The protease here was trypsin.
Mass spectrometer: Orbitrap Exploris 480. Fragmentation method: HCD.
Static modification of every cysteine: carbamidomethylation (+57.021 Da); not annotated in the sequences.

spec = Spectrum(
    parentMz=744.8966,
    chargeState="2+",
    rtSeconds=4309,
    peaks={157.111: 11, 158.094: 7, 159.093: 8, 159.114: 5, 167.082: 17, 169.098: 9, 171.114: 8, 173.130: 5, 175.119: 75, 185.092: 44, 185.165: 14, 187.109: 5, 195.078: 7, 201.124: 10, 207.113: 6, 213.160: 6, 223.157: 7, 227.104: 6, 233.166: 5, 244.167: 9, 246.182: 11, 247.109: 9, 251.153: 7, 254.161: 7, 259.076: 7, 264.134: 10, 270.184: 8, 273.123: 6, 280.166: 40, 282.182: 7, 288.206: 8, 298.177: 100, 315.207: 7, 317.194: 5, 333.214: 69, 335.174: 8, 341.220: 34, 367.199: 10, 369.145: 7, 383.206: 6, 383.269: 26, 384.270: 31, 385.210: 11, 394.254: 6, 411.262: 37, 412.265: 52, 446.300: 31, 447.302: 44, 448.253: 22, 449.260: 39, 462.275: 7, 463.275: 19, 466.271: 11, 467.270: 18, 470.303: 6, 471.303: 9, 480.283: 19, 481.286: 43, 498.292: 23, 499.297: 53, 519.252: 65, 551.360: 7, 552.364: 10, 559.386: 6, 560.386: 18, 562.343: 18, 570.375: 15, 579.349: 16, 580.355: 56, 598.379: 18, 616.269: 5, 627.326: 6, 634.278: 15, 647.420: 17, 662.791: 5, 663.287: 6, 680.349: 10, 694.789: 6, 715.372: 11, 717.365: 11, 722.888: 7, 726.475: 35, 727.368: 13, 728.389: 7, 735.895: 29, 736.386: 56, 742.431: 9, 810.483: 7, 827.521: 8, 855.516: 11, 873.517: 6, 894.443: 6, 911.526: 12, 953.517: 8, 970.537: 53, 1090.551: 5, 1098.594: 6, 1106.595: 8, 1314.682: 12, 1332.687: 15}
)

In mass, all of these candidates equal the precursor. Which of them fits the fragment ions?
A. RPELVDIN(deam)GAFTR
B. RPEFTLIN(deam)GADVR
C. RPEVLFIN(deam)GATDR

RPEVLFIN(deam)GATDR, listed as C. Matched b and y ion counts: 7 for A, 6 for B and 13 for C.

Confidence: high
Ion assignments: 157.111 (y1-H2O+) | 158.094 (y1-NH3+) | 175.119 (y1+) | 254.161 (b2+) | 273.123 (y2-NH3+) | 383.206 (b3+) | 519.252 (y5+) | 616.269 (y6-H2O+) | 634.278 (y6+) | 735.895 (precursor-H2O++) | 736.386 (precursor-NH3++) | 742.431 (b6+) | 827.521 (a7+) | 855.516 (b7+) | 894.443 (y8+) | 953.517 (b8-NH3+) | 970.537 (b8+) | 1098.594 (b10+) | 1106.595 (y10+) | 1314.682 (b12+) | 1332.687 (y12+)